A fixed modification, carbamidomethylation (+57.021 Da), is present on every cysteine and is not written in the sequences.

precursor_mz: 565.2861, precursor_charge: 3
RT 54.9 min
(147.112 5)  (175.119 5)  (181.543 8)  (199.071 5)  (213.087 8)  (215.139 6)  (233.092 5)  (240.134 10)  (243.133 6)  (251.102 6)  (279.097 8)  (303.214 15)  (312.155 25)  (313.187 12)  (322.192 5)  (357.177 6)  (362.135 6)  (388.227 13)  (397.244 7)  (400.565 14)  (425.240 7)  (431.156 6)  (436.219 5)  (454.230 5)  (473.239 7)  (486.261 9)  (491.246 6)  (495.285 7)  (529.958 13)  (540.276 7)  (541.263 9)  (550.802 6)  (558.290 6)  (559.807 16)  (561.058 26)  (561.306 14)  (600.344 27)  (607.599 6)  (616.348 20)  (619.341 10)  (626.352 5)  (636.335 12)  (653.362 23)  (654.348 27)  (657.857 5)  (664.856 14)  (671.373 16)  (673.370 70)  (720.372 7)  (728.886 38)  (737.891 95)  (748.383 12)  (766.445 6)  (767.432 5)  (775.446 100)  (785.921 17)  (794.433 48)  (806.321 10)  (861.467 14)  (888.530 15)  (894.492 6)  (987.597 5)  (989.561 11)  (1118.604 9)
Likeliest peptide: ESYDPDVIPLFDKR
Estimated confidence: firm, 99%
Modified residues: none | Theoretical neutral mass: 1692.8359 Da | Error: +0.3 ppm | Matched intensity: 25% | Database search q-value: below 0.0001 | Protein: Biorientation of chromosomes in cell division protein 1-like 1 (BOD1L1, Q8NFC6) | Residues whose order the peaks leave open: E1-Y3, P5-D6, P9-D12
Peak identities:
(147.112 5)(none)  (175.119 5)(y1)  (181.543 8)(none)  (199.071 5)(b2-H2O)  (213.087 8)(none)  (215.139 6)(none)  (233.092 5)(none)  (240.134 10)(none)  (243.133 6)(none)  (251.102 6)(none)  (279.097 8)(none)  (303.214 15)(y2)  (312.155 25)(internal-PDV)  (313.187 12)(none)  (322.192 5)(none)  (357.177 6)(none)  (362.135 6)(b3-H2O)  (388.227 13)(y6^2)  (397.244 7)(none)  (400.565 14)(none)  (425.240 7)(internal-PDVI)  (431.156 6)(none)  (436.219 5)(none)  (454.230 5)(none)  (473.239 7)(internal-PLFD)  (486.261 9)(none)  (491.246 6)(none)  (495.285 7)(none)  (529.958 13)(none)  (540.276 7)(none)  (541.263 9)(none)  (550.802 6)(none)  (558.290 6)(none)  (559.807 16)(none)  (561.058 26)(none)  (561.306 14)(none)  (600.344 27)(y10^2)  (607.599 6)(none)  (616.348 20)(none)  (619.341 10)(none)  (626.352 5)(none)  (636.335 12)(none)  (653.362 23)(none)  (654.348 27)(none)  (657.857 5)(y11^2)  (664.856 14)(none)  (671.373 16)(none)  (673.370 70)(none)  (720.372 7)(none)  (728.886 38)(none)  (737.891 95)(none)  (748.383 12)(none)  (766.445 6)(none)  (767.432 5)(none)  (775.446 100)(y6)  (785.921 17)(none)  (794.433 48)(none)  (806.321 10)(b7)  (861.467 14)(none)  (888.530 15)(y7)  (894.492 6)(none)  (987.597 5)(y8)  (989.561 11)(none)  (1118.604 9)(none)

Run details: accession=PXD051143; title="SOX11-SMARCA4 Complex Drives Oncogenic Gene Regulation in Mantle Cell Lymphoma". The biological source of the sample is Homo sapiens. Recorded for this sample: strain: JVM2; material: nuclear protein extract; genotype: BioID2 only (control); treatment: doxycycline 0.1 ug/mL and biotin 50 uM; time: 24 h; extract: streptavidin pull-down of biotinylated proteins. Enzymatic digestion was performed using trypsin. The spectra come from Orbitrap Fusion Lumos, and fragmentation was by HCD.